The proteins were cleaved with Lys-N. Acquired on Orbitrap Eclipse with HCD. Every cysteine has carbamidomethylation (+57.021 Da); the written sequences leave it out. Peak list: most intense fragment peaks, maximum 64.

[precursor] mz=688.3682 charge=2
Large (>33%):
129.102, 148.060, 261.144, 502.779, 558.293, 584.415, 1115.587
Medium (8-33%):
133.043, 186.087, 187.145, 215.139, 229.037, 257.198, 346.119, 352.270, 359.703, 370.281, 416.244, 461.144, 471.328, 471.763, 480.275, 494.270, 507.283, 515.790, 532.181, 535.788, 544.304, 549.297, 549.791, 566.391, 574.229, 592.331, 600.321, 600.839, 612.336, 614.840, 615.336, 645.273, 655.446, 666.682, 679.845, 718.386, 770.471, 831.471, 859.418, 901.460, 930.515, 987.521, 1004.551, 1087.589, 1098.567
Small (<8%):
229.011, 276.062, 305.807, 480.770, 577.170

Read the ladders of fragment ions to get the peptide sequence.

Precursor neutral mass is 1374.722 Da (m/z 688.3682, charge state 2+).

The b ions, taken from the N-terminus, build up from a proton (1.007):
b2 257.198: +256.191 = maybe K + K
b3 370.281: +113.083 = L/I
b4 471.328: +101.047 = T
b5 584.415: +113.087 = L/I
b6 655.446: +71.031 = A
b7 770.471: +115.025 = D
b8 930.515: +160.044 = C(+57.02)
b9 987.521: +57.006 = G
b10 1115.587: +128.066 = Q
End of the b ladder to MH+ - H2O: 242.13 = a gap consistent with E + L/I, or K + N

Sequence with mass gaps: [256.191 Da]LTLADCGQ[242.13 Da]. L is written for L/I.

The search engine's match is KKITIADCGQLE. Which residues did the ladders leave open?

KK weighs 256.190, for the gap of 256.191.
LE weighs 242.127, for the gap of 242.13.
The whole peptide comes to 1374.718 Da, against 1374.722 measured.

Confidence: 99%
Assignments:
148.060,y1
261.144,y2
257.198,b2
370.281,b3
471.328,b4
584.415,b5
655.446,b6
770.471,b7
930.515,b8
987.521,b9
494.270,b9 2+
1115.587,b10
558.293,b10 2+
614.840,b11 2+
352.270,b3-H2O
566.391,b5-H2O
1098.567,b10-NH3
549.297,b10-H2O 2+
549.791,b10-NH3 2+
1087.589,a10
679.845,precursor-NH3 2+
186.087,internal-GQ
187.145,internal-IT-CO
215.139,internal-IT
276.062,internal-DC
346.119,internal-CGQ
461.144,internal-DCGQ
133.043,Imm-C(cam)